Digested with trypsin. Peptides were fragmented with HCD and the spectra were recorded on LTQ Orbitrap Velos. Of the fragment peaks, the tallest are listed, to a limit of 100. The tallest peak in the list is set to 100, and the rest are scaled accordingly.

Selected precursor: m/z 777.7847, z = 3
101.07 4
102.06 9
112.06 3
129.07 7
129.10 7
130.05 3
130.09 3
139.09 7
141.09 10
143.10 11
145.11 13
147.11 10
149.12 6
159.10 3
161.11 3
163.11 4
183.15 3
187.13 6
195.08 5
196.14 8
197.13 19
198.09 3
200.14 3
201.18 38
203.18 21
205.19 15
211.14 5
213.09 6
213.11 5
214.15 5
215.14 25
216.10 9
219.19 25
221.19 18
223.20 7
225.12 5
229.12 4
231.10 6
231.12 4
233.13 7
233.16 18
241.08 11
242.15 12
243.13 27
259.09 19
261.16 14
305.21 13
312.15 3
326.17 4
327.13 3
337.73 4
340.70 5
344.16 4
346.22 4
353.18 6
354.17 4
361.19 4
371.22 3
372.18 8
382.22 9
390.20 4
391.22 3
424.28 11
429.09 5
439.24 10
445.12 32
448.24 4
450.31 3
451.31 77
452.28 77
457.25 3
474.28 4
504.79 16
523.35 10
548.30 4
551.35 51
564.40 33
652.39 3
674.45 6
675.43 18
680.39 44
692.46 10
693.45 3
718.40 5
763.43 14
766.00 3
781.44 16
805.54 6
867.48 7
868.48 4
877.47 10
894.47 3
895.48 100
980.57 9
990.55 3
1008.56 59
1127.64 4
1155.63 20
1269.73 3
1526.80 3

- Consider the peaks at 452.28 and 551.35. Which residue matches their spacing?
  That is a gap of 99.07, so it matches valine (V) (residue mass 99.07).

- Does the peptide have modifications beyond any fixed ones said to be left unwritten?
  Yes. What should be reported: an iTRAQ 8-plex tag on the N-terminus and an iTRAQ 8-plex tag on K14.

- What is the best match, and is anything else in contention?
  [+304.2054]-FVETNLFLEEIQIK[+304.2054]
Assignment confidence: 99%

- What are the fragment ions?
  101.07 is immonium Q | 102.06 is immonium E | 198.09 is internal TN-H2O | 213.09 is internal ET-H2O | 214.15 is internal IQ-CO | 215.14 is internal LE-CO | 216.10 is internal TN | 225.12 is internal LE-H2O | 229.12 is internal VE | 231.10 is internal ET | 233.16 is internal LF-CO | 241.08 is internal EE-H2O | 242.15 is internal IQ | 243.13 is internal LE | 259.09 is internal EE | 261.16 is internal LF | 305.21 is cleaved tag | 354.17 is internal LEE-H2O | 372.18 is internal LEE | 390.20 is internal FLE | 424.28 is a1 | 451.31 is y1 | 452.28 is b1 | 523.35 is a2 | 551.35 is b2 | 564.40 is y2 | 652.39 is a3 | 674.45 is y3-H2O | 675.43 is y3-NH3 | 680.39 is b3 | 692.46 is y3 | 763.43 is b4-H2O | 781.44 is b4 | 805.54 is y4 | 867.48 is a5 | 868.48 is a5 M+1 | 877.47 is b5-H2O | 895.48 is b5 | 980.57 is a6 | 990.55 is b6-H2O | 1008.56 is b6 | 1127.64 is a7 | 1155.63 is b7 | 1526.80 is b10

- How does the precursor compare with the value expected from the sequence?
  Calculation gives m/z 777.7855, hence an error of -1.0 ppm.

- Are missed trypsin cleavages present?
  Missed sites: 0.